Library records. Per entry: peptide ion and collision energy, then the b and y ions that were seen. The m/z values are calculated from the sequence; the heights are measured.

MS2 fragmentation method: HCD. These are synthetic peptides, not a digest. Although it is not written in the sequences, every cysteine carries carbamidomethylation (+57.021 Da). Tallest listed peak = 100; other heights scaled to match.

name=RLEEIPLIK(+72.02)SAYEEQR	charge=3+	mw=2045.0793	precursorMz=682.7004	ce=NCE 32
MZ & Intensity & Ion \\
175.119 & 31 & y1 \\
264.642 & 2 & b4++ \\
303.178 & 31 & y2 \\
321.184 & 2 & b5++ \\
369.711 & 16 & b6++ \\
432.220 & 22 & y3 \\
528.278 & 24 & b4 \\
541.759 & 5 & y8++ \\
561.263 & 36 & y4 \\
582.853 & 2 & b9++ \\
626.369 & 1 & b10++ \\
641.362 & 67 & b5 \\
661.888 & 1 & b11++ \\
703.370 & 1 & y11++ \\
724.326 & 53 & y5 \\
743.419 & 1 & b12++ \\
795.363 & 37 & y6 \\
851.499 & 84 & b7 \\
882.395 & 100 & y7 \\
964.583 & 57 & b8 \\
1082.511 & 53 & y8 \\
1164.699 & 13 & b9 \\
1195.595 & 9 & y9 \\
1251.731 & 3 & b10 \\
1308.679 & 2 & y10 \\
1322.768 & 1 & b11 \\
1405.732 & 2 & y11 \\
//

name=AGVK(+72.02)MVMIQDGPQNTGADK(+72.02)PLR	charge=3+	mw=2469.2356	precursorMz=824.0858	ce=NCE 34
MZ & Intensity & Ion \\
129.066 & 4 & b2 \\
175.119 & 42 & y1 \\
228.134 & 12 & b3 \\
288.203 & 6 & y2 \\
385.256 & 60 & y3 \\
428.250 & 31 & b4 \\
559.291 & 30 & b5 \\
585.372 & 74 & y4 \\
601.799 & 7 & b11++ \\
634.833 & 15 & y11++ \\
658.359 & 36 & b6 \\
700.399 & 26 & y5 \\
771.376 & 3 & b14++ \\
771.436 & 22 & y6 \\
789.400 & 27 & b7 \\
828.457 & 100 & y7 \\
902.484 & 8 & b8 \\
929.505 & 48 & y8 \\
1030.542 & 8 & b9 \\
1043.548 & 67 & y9 \\
1171.596 & 10 & y20++ \\
1171.607 & 10 & y10 \\
1202.591 & 28 & b11 \\
1268.659 & 15 & y11 \\
1325.681 & 19 & y12 \\
1440.708 & 16 & y13 \\
1568.766 & 4 & y14 \\
//

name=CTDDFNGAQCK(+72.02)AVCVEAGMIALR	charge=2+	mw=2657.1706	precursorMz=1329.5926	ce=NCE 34
MZ & Intensity & Ion \\
175.119 & 72 & y1 \\
288.203 & 40 & y2 \\
359.240 & 86 & y3 \\
472.324 & 31 & y4 \\
660.386 & 53 & y6 \\
731.423 & 73 & y7 \\
810.272 & 20 & b7 \\
860.466 & 100 & y8 \\
959.534 & 50 & y9 \\
2019.977 & 22 & y18 \\
//

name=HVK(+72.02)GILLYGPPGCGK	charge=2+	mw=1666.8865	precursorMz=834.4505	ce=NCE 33
MZ & Intensity & Ion \\
147.113 & 10 & y1 \\
204.134 & 12 & y2 \\
237.135 & 79 & b2 \\
421.186 & 13 & y4 \\
437.251 & 15 & b3 \\
494.272 & 16 & b4 \\
527.308 & 3 & b9++ \\
607.356 & 29 & b5 \\
672.313 & 100 & y7 \\
720.440 & 35 & b6 \\
833.524 & 30 & b7 \\
996.588 & 16 & b8 \\
1053.609 & 30 & b9 \\
1231.650 & 8 & y12 \\
//

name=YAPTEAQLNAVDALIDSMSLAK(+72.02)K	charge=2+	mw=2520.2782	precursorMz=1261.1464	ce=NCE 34
MZ & Intensity & Ion \\
147.113 & 25 & y1 \\
235.108 & 14 & b2 \\
332.160 & 10 & b3 \\
347.229 & 95 & y2 \\
418.266 & 100 & y3 \\
433.208 & 8 & b4 \\
531.350 & 28 & y4 \\
562.251 & 14 & b5 \\
618.382 & 61 & y5 \\
633.288 & 21 & b6 \\
749.423 & 10 & y6 \\
761.346 & 14 & b7 \\
836.455 & 48 & y7 \\
951.482 & 44 & y8 \\
1064.566 & 23 & y9 \\
1177.650 & 13 & y10 \\
1248.687 & 27 & y11 \\
1363.714 & 27 & y12 \\
1462.782 & 21 & y13 \\
1533.819 & 15 & y14 \\
1647.862 & 18 & y15 \\
1760.946 & 17 & y16 \\
//

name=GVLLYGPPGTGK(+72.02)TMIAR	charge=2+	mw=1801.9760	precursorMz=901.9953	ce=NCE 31
MZ & Intensity & Ion \\
157.097 & 23 & b2 \\
175.119 & 24 & y1 \\
246.156 & 13 & y2 \\
270.181 & 100 & b3 \\
359.240 & 2 & y3 \\
383.265 & 21 & b4 \\
475.260 & 1 & y8++ \\
503.771 & 1 & y9++ \\
546.329 & 5 & b5 \\
552.297 & 14 & y10++ \\
591.328 & 5 & y5 \\
600.824 & 90 & y11++ \\
603.350 & 4 & b6 \\
629.335 & 17 & y12++ \\
657.359 & 1 & b13++ \\
700.403 & 1 & b7 \\
710.866 & 4 & y13++ \\
767.408 & 1 & y14++ \\
791.444 & 2 & y6 \\
797.456 & 1 & b8 \\
848.466 & 5 & y7 \\
949.514 & 4 & y8 \\
955.525 & 1 & b10 \\
1006.535 & 13 & y9 \\
1103.588 & 29 & y10 \\
1200.641 & 49 & y11 \\
1257.662 & 97 & y12 \\
1420.725 & 40 & y13 \\
1533.809 & 3 & y14 \\
//

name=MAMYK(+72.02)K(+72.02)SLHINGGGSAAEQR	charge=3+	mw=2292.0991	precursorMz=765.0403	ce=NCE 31
MZ & Intensity & Ion \\
175.119 & 17 & y1 \\
203.085 & 100 & b2 \\
252.132 & 1 & y4++ \\
303.178 & 29 & y2 \\
331.167 & 3 & y6++ \\
334.125 & 33 & b3 \\
349.156 & 2 & b5++ \\
416.699 & 1 & y9++ \\
432.220 & 6 & y3 \\
497.189 & 6 & b4 \\
503.257 & 11 & y4 \\
530.263 & 1 & y11++ \\
549.272 & 2 & b8++ \\
574.294 & 9 & y5 \\
598.792 & 26 & y12++ \\
617.802 & 3 & b9++ \\
655.334 & 3 & y13++ \\
661.326 & 4 & y6 \\
697.305 & 7 & b5 \\
698.850 & 20 & y14++ \\
718.348 & 9 & y7 \\
759.876 & 1 & b12++ \\
775.369 & 8 & y8 \\
788.387 & 1 & b13++ \\
798.908 & 45 & y15++ \\
832.391 & 27 & y9 \\
897.421 & 1 & b6 \\
898.966 & 64 & y16++ \\
946.434 & 56 & y10 \\
980.498 & 63 & y17++ \\
984.453 & 1 & b7 \\
995.972 & 1 & b18++ \\
1046.018 & 25 & y18++ \\
1059.518 & 38 & y11 \\
1081.537 & 13 & y19++ \\
1097.537 & 2 & b8 \\
1196.577 & 20 & y12 \\
1234.596 & 1 & b9 \\
1309.661 & 4 & y13 \\
1347.680 & 1 & b10 \\
1396.693 & 14 & y14 \\
1518.744 & 1 & b12 \\
1596.809 & 3 & y15 \\
//

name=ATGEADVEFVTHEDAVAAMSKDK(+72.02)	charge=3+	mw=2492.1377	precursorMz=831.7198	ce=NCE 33
MZ & Intensity & Ion \\
110.071 & 35 & y1++ \\
173.092 & 24 & b2 \\
219.134 & 100 & y1 \\
359.156 & 21 & b4 \\
462.256 & 25 & y3 \\
549.288 & 38 & y4 \\
680.328 & 37 & y5 \\
751.365 & 21 & y6 \\
822.403 & 62 & y7 \\
992.508 & 26 & y9 \\
1373.637 & 33 & y12 \\
1474.684 & 19 & y13 \\
//

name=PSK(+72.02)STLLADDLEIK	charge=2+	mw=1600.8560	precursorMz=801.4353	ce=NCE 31
MZ & Intensity & Ion \\
147.113 & 66 & y1 \\
185.092 & 15 & b2 \\
260.197 & 55 & y2 \\
385.208 & 28 & b3 \\
389.239 & 29 & y3 \\
400.232 & 15 & b7++ \\
435.750 & 9 & b8++ \\
472.240 & 23 & b4 \\
493.264 & 24 & b9++ \\
502.324 & 17 & y4 \\
550.777 & 3 & b10++ \\
573.288 & 7 & b5 \\
607.319 & 5 & b11++ \\
617.350 & 30 & y5 \\
686.372 & 29 & b6 \\
728.383 & 3 & b13++ \\
732.377 & 16 & y6 \\
799.456 & 24 & b7 \\
803.415 & 57 & y7 \\
870.493 & 12 & b8 \\
916.499 & 100 & y8 \\
985.520 & 5 & b9 \\
1029.583 & 38 & y9 \\
1100.547 & 25 & b10 \\
1130.630 & 30 & y10 \\
1217.662 & 39 & y11 \\
1342.674 & 3 & b12 \\
1417.778 & 11 & y12 \\
1455.758 & 4 & b13 \\
1504.810 & 7 & y13 \\
//

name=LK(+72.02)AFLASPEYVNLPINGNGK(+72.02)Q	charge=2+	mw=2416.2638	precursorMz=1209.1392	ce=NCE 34
MZ & Intensity & Ion \\
147.076 & 23 & y1 \\
314.207 & 61 & b2 \\
347.193 & 40 & y2 \\
385.245 & 79 & b3 \\
404.214 & 13 & y3 \\
518.257 & 4 & y4 \\
532.313 & 34 & b4 \\
575.278 & 17 & y5 \\
645.397 & 10 & b5 \\
689.321 & 23 & y6 \\
716.434 & 12 & b6 \\
803.466 & 10 & b7 \\
899.458 & 100 & y8 \\
1012.542 & 11 & y9 \\
1029.562 & 4 & b9 \\
1192.625 & 3 & b10 \\
1518.820 & 3 & b13 \\
//

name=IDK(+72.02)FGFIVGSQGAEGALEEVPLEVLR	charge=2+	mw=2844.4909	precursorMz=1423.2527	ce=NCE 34
MZ & Intensity & Ion \\
175.119 & 19 & y1 \\
229.118 & 5 & b2 \\
288.203 & 10 & y2 \\
387.271 & 14 & y3 \\
429.234 & 28 & b3 \\
516.314 & 7 & y4 \\
633.324 & 8 & b5 \\
726.451 & 100 & y6 \\
780.393 & 22 & b6 \\
825.519 & 20 & y7 \\
893.477 & 8 & b7 \\
954.562 & 17 & y8 \\
1083.604 & 14 & y9 \\
1196.688 & 12 & y10 \\
1324.747 & 27 & y12 \\
1453.790 & 12 & y13 \\
1524.827 & 8 & y14 \\
1581.848 & 29 & y15 \\
1796.939 & 12 & y17 \\
1853.960 & 43 & y18 \\
1953.029 & 14 & y19 \\
//

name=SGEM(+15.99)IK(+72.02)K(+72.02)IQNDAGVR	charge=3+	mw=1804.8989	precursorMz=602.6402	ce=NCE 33
MZ & Intensity & Ion \\
145.061 & 8 & b2 \\
175.119 & 42 & y1 \\
274.103 & 17 & b3 \\
274.187 & 4 & y2 \\
331.209 & 16 & y3 \\
367.673 & 3 & b6++ \\
402.246 & 67 & y4 \\
421.139 & 39 & b4 \\
436.733 & 3 & y8++ \\
467.731 & 7 & b7++ \\
517.273 & 32 & y5 \\
534.223 & 28 & b5 \\
631.316 & 88 & y6 \\
636.849 & 3 & y10++ \\
734.339 & 39 & b6 \\
759.374 & 100 & y7 \\
872.458 & 36 & y8 \\
934.455 & 23 & b7 \\
1072.575 & 12 & y9 \\
//

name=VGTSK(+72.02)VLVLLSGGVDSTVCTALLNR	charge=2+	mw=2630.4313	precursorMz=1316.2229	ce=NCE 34
MZ & Intensity & Ion \\
157.097 & 19 & b2 \\
175.119 & 67 & y1 \\
258.145 & 41 & b3 \\
289.162 & 39 & y2 \\
402.246 & 34 & y3 \\
515.330 & 40 & y4 \\
545.293 & 83 & b5 \\
644.361 & 70 & b6 \\
687.415 & 27 & y6 \\
757.445 & 100 & b7 \\
856.514 & 41 & b8 \\
1405.710 & 24 & y13 \\
1462.732 & 48 & y14 \\
2046.079 & 52 & b20 \\
//